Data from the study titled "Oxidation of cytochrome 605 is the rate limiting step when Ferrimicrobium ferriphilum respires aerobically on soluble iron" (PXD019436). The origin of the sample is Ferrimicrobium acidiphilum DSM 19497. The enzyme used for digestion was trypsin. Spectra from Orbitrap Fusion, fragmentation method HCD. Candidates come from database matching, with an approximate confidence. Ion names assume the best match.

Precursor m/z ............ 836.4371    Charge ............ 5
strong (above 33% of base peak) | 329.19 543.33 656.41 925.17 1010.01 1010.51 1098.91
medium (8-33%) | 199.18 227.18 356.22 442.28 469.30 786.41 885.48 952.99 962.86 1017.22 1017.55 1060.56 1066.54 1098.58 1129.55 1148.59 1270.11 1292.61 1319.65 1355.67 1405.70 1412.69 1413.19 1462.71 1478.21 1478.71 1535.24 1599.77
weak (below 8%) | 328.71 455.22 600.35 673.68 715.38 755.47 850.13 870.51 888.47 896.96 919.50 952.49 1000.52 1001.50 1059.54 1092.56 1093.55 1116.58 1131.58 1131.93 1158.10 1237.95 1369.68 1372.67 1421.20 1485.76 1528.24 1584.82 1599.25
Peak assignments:
y3: 329.19
y4: 442.28
y5: 543.33
y6: 656.41
y6++: 328.71
y7: 755.47
y8: 870.51
y24+++: 925.17
y25+++: 962.86
y26+++: 1017.22
y28+++: 1098.58
b2: 227.18
b3: 356.22
b4: 469.30
b5: 600.35
b6: 715.38
b7: 786.41
b8: 885.48
b9: 1000.52
b10: 1129.55
b11: 1292.61
b12: 1405.70
a2: 199.18
internal PIED: 455.22
y26+++ M+1: 1017.55
y28+++ M+1: 1098.91
Candidate sequences:
  IIELMDAVDEYIPEPDRPLDRPFLMPIEDVLTIPGR | 99%
Modifications: none
Chemical formula: C189H301N45O57S2
Theoretical neutral mass: 4177.1479 Da
Precursor error: +0.3 ppm
Backbone bonds with an ion: 17 of 35
Protein: Elongation factor Tu (tuf, A0A0D8FWX0)
Protein's organism: Ferrimicrobium acidiphilum
Order taken from the database: P13-E28, P34-R36